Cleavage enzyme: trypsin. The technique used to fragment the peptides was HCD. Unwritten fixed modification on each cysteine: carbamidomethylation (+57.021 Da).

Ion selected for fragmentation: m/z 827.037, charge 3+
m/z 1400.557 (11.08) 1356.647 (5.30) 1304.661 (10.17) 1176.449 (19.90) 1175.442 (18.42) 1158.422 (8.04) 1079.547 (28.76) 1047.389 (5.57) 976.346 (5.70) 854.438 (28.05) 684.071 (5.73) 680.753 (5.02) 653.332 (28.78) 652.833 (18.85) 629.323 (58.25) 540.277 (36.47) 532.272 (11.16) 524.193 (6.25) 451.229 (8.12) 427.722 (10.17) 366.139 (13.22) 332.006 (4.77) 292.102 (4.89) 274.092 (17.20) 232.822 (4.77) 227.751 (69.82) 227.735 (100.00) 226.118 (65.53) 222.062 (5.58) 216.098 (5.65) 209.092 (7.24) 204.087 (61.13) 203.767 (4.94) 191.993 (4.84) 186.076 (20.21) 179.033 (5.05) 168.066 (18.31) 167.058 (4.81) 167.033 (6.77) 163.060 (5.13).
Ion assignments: y8++ at 427.722; QPQP internal at 451.229; y5 at 532.272; y10++ at 540.277; y6 at 629.323; y12++ at 652.833; y12++ iso1 at 653.332; y8 at 854.438; b10 at 976.346; b11 at 1047.389; y10 at 1079.547; b12-NH3 at 1158.422; b12 at 1175.442; b12 iso1 at 1176.449; y12 at 1304.661; b14 at 1400.557
Matches:
  DGGGENTDTEAQPQPQPQPPSSNK - 0.90
Mods: none; Theoretical neutral mass: 2478.0895 Da; Explained intensity: 40%; Cleavages seen: 7 of 23; Observed mass: 2478.089 Da; Residues the ladder does not order: D1-E10, P13-Q14, P15-Q16, P17-Q18, P20-K24